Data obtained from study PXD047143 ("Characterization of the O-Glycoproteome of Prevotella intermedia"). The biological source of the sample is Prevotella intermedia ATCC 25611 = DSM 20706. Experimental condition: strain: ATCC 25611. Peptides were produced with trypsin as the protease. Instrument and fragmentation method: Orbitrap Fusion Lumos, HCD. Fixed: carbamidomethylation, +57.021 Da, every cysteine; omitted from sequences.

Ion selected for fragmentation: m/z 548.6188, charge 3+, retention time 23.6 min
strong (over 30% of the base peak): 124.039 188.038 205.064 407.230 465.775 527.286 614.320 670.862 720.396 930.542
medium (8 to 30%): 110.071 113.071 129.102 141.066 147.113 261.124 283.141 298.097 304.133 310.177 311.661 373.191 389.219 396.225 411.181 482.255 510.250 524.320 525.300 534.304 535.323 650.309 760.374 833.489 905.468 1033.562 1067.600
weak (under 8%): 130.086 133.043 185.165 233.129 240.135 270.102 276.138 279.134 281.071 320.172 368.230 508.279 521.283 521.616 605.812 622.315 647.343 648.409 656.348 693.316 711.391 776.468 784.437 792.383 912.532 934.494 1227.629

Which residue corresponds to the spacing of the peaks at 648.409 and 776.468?
The spacing comes out at 128.059. That corresponds to glutamine (Q), residue mass 128.059.

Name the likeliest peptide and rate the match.
GM[Oxidation]VLCHPGQIKPYK [99%]

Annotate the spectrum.
H immonium = 110.071, y1-18 = 129.102, y1-17 = 130.086, C(cam) immonium = 133.043, b2-64 = 141.066, y1 = 147.113, b2 = 205.064, internal PY-28 = 233.129, b3-64 = 240.135, internal PY = 261.124, internal CH-28 = 270.102, a3 = 276.138, internal PGQ = 283.141, internal CH = 298.097, b3 = 304.133, y2 = 310.177, internal VLC = 373.191, y3-18 = 389.219, internal PGQI = 396.225, y3 = 407.230, internal LCH = 411.181, y8^2 = 465.775, internal VLCH = 510.250, internal PGQIK = 524.320, prec-64^3 = 527.286, y9^2 = 534.304, y4 = 535.323, y10-17^2 = 605.812, y10^2 = 614.320, y5 = 648.409, b6-64 = 650.309, y11^2 = 670.862, y12^2 = 720.396, y6 = 776.468, y7 = 833.489, y8 = 930.542, y9 = 1067.600, y10 = 1227.629

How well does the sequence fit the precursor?
Against the calculated m/z of 548.6181, the error is +1.3 ppm.

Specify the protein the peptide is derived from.
Elongation factor Tu (tuf, A0A2G9IHV0), residues 291 to 304.

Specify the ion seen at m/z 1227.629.
The peak at m/z 1227.629 is the ion y10, which here means the last 10 residues (CHPGQIKPYK), charge 1+.

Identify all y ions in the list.
y1, y2, y3, y4, y5, y6, y7, y8, y9, y10, y11 and y12.